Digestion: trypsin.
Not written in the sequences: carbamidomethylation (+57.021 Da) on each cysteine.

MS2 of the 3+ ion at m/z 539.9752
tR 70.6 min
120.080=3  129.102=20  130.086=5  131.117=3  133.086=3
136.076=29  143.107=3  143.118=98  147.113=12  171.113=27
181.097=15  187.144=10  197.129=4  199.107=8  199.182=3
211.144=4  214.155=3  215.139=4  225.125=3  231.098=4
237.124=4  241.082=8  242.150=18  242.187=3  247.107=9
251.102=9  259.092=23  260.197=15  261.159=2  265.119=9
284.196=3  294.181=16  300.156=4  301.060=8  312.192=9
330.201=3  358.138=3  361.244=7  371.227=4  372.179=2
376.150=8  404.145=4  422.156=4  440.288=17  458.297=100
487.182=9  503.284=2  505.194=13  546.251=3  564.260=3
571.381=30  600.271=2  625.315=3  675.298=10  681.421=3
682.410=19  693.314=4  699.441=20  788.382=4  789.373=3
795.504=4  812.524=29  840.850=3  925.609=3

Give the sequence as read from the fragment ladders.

The neutral mass calculated from the precursor m/z 539.9752 and charge 3+ is 1616.904 Da.

In the y series, reading runs from the C-terminus and begins at water plus a proton (19.018):
y1 147.113: +128.095 = K
y2 260.197: +113.084 = L/I
y3 361.244: +101.047 = T
y4 458.297: +97.053 = P
y5 571.381: +113.084 = L/I
y6 699.441: +128.060 = Q
y7 812.524: +113.083 = L/I
y8 925.609: +113.085 = L/I
Step from the last y ion to MH+: 692.30 = an unassigned stretch

b series, reading in from the N-terminus, initial value a proton (1.007):
b2 171.113: +170.106 = a gap (could be A + V, or G + L/I, in either order)
b3 300.156: +129.043 = E
b 693.314: +393.158 = an unassigned stretch

That gives {170.106}E{393.158}LLQLPTLK; these steps do not settle the rest. Each L may be isoleucine.

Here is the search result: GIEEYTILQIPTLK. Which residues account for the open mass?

170.106: GI, 170.106 by calculation
393.158: EYT, 393.154 by calculation
Total: 1616.903 Da calculated, 1616.904 Da from the precursor.

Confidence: very strong
Peak annotations:
y1-18 129.102
y1-17 130.086
imm Y 136.076
a2 143.118
y1 147.113
b2 171.113
internal-PT-18 181.097
internal-TI-28 187.144
internal-TI-18 197.129
internal-PT 199.107
internal-IP 211.144
internal-LQ-28 214.155
internal-TI 215.139
internal-EE-28 231.098
internal-YT-28 237.124
internal-EE-18 241.082
internal-LQ 242.150
y2-18 242.187
internal-YT-18 247.107
internal-EE 259.092
y2 260.197
internal-YT 265.119
internal-IPT-18 294.181
b3 300.156
internal-IPT 312.192
y3 361.244
internal-IEE 372.179
internal-EEY-18 404.145
internal-EEY 422.156
y4-18 440.288
y4 458.297
y5 571.381
b6-18 675.298
y6-17 682.410
b6 693.314
y6 699.441
b7-18 788.382
b7-18 M+1 789.373
y7-17 795.504
y7 812.524
y8 925.609